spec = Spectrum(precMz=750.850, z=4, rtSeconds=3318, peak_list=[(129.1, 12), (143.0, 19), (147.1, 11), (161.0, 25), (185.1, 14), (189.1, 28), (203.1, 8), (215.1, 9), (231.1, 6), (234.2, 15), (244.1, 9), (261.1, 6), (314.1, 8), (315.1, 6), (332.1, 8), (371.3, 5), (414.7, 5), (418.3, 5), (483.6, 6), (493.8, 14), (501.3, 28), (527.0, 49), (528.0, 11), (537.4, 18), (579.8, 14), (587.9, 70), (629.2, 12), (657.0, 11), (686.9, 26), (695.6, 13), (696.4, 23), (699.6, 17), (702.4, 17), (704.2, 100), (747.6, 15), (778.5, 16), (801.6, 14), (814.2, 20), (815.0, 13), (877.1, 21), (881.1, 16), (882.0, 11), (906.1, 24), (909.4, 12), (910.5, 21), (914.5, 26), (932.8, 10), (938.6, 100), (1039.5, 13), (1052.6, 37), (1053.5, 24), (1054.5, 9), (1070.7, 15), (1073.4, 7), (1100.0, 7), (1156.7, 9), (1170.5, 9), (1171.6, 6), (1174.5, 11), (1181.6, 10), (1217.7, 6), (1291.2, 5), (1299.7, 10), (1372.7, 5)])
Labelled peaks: 129.1 is y1-H2O, 147.1 is y1, 161.0 is a2, 189.1 is b2, 234.2 is y2, 501.3 is y5, 527.0 is y10²⁺, 587.9 is b10²⁺, 657.0 is y12²⁺, 778.5 is y14²⁺, 814.2 is y15²⁺, 877.1 is y23³⁺, 906.1 is y24³⁺, 910.5 is b16²⁺, 938.6 is y25³⁺ or y9-NH3, 1052.6 is y10, 1053.5 is y10 13C, 1070.7 is y20-H2O²⁺, 1174.5 is b10, 1181.6 is y11
ID: STPSWQRSEDSLADQMEPTCHLPAVSK 0.99
Formula: C126H198N36O45S2; Calculated monoisotopic mass: 2999.3753 Da; Share of listed intensity explained: 48%; Backbone bonds with an ion: 12 of 26; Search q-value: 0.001; Source protein: Signal-induced proliferation-associated 1-like protein 1 (Sipa1l1, Q8C0T5); Protein's organism: Mus musculus; Neutral mass: 2999.371 Da

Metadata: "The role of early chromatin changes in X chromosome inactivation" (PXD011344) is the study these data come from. The sample was sourced from Mus musculus. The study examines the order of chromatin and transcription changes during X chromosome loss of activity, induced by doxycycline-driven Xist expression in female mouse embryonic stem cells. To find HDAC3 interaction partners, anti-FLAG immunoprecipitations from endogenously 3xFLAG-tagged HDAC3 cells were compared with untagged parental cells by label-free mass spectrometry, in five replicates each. The sample: strain: TX1072 female embryonic stem cell line or derived clone; material: embryonic stem cell nuclear extract; extract: anti-FLAG immunoprecipitation, on-bead digest. Proteolytic enzyme: trypsin. MS instrument: Orbitrap Fusion | fragmentation: HCD. Fragment masses are of low resolution, good to about 0.5 m/z.